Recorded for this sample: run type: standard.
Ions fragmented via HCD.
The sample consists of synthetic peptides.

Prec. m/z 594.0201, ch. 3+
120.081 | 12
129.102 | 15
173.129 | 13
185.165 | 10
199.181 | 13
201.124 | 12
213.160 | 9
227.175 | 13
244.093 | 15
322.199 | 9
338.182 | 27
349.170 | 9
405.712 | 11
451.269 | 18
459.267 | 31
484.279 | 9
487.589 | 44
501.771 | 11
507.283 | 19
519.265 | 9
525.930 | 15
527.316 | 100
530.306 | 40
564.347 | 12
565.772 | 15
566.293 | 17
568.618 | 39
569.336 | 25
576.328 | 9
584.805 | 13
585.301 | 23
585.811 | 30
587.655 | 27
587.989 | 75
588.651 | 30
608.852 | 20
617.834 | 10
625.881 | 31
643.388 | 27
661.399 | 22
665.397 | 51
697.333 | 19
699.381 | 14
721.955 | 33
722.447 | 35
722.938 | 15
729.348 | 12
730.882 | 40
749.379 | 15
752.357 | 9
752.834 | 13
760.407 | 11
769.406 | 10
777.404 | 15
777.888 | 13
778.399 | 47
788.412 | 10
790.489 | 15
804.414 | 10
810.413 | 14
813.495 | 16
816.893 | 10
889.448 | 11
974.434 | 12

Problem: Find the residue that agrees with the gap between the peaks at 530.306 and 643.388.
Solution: gap=113.082; residue=leucine or isoleucine (L/I); residue mass=113.084

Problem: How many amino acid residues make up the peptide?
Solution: 17 residues in total.

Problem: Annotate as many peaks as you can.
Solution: 527.316 -> y15^3 | 665.397 -> y13^2 | 530.306 -> y5 | 625.881 -> b12^2 | 459.267 -> y4 | 338.182 -> b3 | 643.388 -> y6 | 569.336 -> b11^2 | 661.399 -> b13^2 | 608.852 -> y12^2 | 451.269 -> b4 | 813.495 -> y8 | 173.129 -> a2 | 201.124 -> b2 | 564.347 -> b5 | 322.199 -> y6^2 | 484.279 -> b9^2

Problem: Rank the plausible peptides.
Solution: SLHILSTSKGLIAGNLR 99%